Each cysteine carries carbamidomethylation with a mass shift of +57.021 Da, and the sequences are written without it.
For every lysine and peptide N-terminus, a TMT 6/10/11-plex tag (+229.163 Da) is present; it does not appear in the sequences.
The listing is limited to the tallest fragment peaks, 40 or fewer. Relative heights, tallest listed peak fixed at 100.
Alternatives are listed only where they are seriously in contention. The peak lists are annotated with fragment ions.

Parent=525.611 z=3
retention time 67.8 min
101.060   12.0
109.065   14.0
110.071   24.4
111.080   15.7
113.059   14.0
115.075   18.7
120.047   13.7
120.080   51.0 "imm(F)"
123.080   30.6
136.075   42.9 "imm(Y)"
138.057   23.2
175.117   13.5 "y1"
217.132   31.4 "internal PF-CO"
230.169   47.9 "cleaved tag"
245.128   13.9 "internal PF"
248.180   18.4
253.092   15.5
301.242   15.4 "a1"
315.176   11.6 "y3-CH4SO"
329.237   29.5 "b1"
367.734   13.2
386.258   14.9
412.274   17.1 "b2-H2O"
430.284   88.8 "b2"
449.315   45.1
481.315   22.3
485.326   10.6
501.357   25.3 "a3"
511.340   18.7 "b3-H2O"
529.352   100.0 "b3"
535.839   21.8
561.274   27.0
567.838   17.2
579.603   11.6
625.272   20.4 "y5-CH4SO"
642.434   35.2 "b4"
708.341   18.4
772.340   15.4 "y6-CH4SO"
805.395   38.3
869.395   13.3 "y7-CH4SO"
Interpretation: VTVIPFYM[Oxidation]GM[Oxidation]R
Probability correct: 0.98
Mods: oxidation on M8 and oxidation on M10 | Elemental formula: C69[13C]4H116N15[15N]O18S2 | Calculated monoisotopic mass: 1573.8199 Da | Bonds covered: 5 of 10 | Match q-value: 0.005 | Observed mass: 1573.811 Da

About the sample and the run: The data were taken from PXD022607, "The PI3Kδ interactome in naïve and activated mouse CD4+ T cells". organism=Mus musculus. Experimental condition: material: CD4+ T cell blasts; extract: streptavidin affinity purification; mixed: p110δ-AviTag vs control pull-down, unstimulated vs TCR-stimulated. Protease for the digest: trypsin. The measurements used Q Exactive Plus as the mass spectrometer and HCD for fragmentation.